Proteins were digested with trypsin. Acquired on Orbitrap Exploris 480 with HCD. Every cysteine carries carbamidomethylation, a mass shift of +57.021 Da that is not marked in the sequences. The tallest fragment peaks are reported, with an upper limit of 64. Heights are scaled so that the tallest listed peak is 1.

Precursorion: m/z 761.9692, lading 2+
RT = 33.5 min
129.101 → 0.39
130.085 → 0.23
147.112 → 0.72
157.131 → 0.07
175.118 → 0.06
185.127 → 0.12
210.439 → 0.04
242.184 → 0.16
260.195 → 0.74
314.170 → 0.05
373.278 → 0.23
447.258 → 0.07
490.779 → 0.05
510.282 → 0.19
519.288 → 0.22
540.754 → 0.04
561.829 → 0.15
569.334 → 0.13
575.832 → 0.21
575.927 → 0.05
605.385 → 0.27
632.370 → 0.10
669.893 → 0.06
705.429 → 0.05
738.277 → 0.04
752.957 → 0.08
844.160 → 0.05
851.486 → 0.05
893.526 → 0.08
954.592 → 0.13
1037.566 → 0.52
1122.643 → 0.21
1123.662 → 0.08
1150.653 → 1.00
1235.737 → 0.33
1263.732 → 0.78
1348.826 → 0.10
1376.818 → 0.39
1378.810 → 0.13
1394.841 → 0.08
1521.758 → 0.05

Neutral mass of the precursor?
1521.924 Da. Working: subtract the proton mass 1.00728 from the m/z, then multiply by 2.

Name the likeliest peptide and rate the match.
IAEVRPQVSGIILK (firm)

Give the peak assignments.
b11: 1150.65
b12: 1263.73
y2: 260.20
y1: 147.11
b10: 1037.57
y1-H2O: 129.10
b13: 1376.82
a12: 1235.74
y11^2: 605.39
y1-NH3: 130.09
y3: 373.28
b10^2: 519.29
b11^2: 575.83
b10-H2O^2: 510.28
y2-H2O: 242.18
y9: 954.59
b5: 569.33
b2: 185.13
b12^2: 632.37
a13: 1348.83
p-H2O^2: 752.96
a2: 157.13
b8^2: 447.26
y13^2: 705.43
b9^2: 490.78
b3: 314.17

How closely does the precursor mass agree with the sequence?
The expected m/z is 761.9694, making the error -0.3 ppm.

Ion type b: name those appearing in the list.
b2, b3, b5, b8, b9, b10, b11, b12 and b13.